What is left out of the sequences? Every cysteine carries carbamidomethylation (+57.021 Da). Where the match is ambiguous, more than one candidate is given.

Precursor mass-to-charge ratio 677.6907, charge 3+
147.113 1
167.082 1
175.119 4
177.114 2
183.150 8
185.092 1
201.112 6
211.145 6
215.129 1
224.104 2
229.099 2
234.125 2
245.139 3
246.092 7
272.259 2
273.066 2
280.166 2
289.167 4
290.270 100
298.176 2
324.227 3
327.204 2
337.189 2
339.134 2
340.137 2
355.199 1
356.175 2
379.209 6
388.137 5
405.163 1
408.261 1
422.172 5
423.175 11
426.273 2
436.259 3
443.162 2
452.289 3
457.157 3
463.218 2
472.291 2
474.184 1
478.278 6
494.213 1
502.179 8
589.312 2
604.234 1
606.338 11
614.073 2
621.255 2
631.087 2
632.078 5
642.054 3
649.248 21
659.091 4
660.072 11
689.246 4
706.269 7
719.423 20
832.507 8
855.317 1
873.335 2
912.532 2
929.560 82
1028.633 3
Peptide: CIMN(-nh3)FGPSLVPLLQVGFR - medium
Matched peaks:
| m/z | ion |
|---|---|
| 929.56 | y8 |
| 649.25 | b5 |
| 719.42 | y6 |
| 606.34 | y5 |
| 502.18 | b4 |
| 183.15 | int PL-28 |
| 832.51 | y7 |
| 706.27 | b6 |
| 379.21 | y3 |
| 211.15 | int PL |
| 478.28 | y4 |
| 175.12 | y1 |
| 689.25 | b6-17 |
| 1028.63 | y9 |
| 324.23 | int PLL |
| 452.29 | int PLLQ |
| 280.17 | int PSL-18 |
| 621.26 | a5 |
| 298.18 | int PSL |
| 873.34 | b8-17 |
| 589.31 | y5-17 |
| 912.53 | y8-17 |
| 474.18 | a4 |
| 167.08 | int PS-18 |
| 355.20 | int GPSL |
| 405.16 | b3 |
| 185.09 | int PS |

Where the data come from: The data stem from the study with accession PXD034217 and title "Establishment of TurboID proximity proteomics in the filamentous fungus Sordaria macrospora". Source species: Sordaria macrospora. Conditions of this sample: material: mycelium; medium: Sordaria Westergaard's medium with 50 nM biotin and 40 mg/L arginine; time: 4 days growth; treatment: biotin boost 10 µM, 30 min; extract: biotin affinity purification (Strep-Tactin). The peptides come from proteins digested with trypsin. These spectra were measured on Q Exactive HF. The peak lists were processed by MaxQuant, which moves fragments of known charge to their 1+ m/z.